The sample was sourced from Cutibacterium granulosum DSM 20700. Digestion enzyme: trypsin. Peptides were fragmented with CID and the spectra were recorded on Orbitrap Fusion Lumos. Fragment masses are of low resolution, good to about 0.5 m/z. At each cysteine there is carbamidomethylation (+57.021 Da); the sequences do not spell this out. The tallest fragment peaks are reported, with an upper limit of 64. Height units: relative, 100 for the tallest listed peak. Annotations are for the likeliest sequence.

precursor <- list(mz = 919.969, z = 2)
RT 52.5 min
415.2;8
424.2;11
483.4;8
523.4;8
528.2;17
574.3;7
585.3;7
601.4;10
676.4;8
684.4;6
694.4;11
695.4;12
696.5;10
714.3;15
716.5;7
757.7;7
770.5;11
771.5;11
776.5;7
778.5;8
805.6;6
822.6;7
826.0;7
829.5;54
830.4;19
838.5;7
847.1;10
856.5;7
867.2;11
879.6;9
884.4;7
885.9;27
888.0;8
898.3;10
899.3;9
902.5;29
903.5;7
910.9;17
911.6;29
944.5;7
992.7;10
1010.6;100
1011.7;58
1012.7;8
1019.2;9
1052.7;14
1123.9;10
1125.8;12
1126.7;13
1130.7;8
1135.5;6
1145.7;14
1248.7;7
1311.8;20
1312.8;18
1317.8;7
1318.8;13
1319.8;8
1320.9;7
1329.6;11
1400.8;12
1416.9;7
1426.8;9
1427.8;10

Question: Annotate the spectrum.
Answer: b5 528.2 | y6 574.3 | b6 714.3 | y14²⁺ 770.5 | y8 776.5 | b7 829.5 | b7 M+1 830.4 | b16²⁺ 847.1 | precursor-H2O²⁺ 910.9 | y10-H2O 992.7 | y10 1010.6 | y10 M+1 1011.7 | y11 1125.8 | y12 1311.8 | y12 M+1 1312.8 | y13 1426.8 | y13 M+1 1427.8

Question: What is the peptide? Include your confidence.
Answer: IADIDWDPHTTGGIISK
Reliability: 0.99